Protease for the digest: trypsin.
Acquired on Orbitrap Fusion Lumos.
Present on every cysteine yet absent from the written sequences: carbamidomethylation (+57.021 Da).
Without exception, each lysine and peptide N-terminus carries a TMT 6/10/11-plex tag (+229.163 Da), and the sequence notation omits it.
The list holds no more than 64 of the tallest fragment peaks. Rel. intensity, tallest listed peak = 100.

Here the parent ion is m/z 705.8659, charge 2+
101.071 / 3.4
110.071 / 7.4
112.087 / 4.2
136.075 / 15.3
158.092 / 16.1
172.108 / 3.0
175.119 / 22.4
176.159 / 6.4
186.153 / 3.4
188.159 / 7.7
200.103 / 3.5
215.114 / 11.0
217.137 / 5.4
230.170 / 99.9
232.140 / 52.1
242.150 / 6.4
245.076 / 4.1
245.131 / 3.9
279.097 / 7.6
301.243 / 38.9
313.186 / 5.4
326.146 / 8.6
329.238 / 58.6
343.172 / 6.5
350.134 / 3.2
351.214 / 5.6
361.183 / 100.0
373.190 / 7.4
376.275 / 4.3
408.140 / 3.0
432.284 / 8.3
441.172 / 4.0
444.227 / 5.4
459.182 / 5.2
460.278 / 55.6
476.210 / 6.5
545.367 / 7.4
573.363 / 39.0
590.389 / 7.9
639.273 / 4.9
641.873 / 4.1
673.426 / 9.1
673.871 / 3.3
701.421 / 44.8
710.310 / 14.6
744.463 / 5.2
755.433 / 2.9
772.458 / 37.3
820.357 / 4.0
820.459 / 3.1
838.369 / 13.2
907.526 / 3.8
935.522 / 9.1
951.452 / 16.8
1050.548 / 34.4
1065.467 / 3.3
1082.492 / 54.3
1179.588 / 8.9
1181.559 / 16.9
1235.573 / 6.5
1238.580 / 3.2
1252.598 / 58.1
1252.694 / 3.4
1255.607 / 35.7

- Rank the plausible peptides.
  VMLQAYDEGR
Estimated probability: 99%

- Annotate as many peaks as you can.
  {"immonium Q": 101.071, "immonium R-NH3": 112.087, "immonium Y": 136.075, "y1-NH3": 158.092, "internal QA-CO": 172.108, "y1": 175.119, "internal QA": 200.103, "y2-NH3": 215.114, "internal ML-CO": 217.137, "tag ion": 230.170, "y2": 232.140, "internal LQ": 242.150, "internal DE": 245.076, "internal ML": 245.131, "internal YD": 279.097, "a1": 301.243, "internal LQA": 313.186, "b1": 329.238, "y3-H2O": 343.172, "internal AYD": 350.134, "y3": 361.183, "internal MLQ": 373.190, "internal YDE": 408.140, "a2": 432.284, "internal MLQA": 444.227, "y4-NH3": 459.182, "b2": 460.278, "y4": 476.210, "a3": 545.367, "b3": 573.363, "y5": 639.273, "a4": 673.426, "b4": 701.421, "y6": 710.310, "a5": 744.463, "b5-NH3": 755.433, "b5": 772.458, "y7-H2O": 820.357, "y7": 838.369, "a6": 907.526, "b6": 935.522, "y8": 951.452, "b7": 1050.548, "y9-NH3": 1065.467, "y9": 1082.492, "b8": 1179.588}

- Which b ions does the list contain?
  b1, b2, b3, b4, b5, b6, b7 and b8.

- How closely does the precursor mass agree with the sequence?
  The calculated value is m/z 705.8661, and the resulting error is -0.2 ppm.

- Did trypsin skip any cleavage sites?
  No missed sites.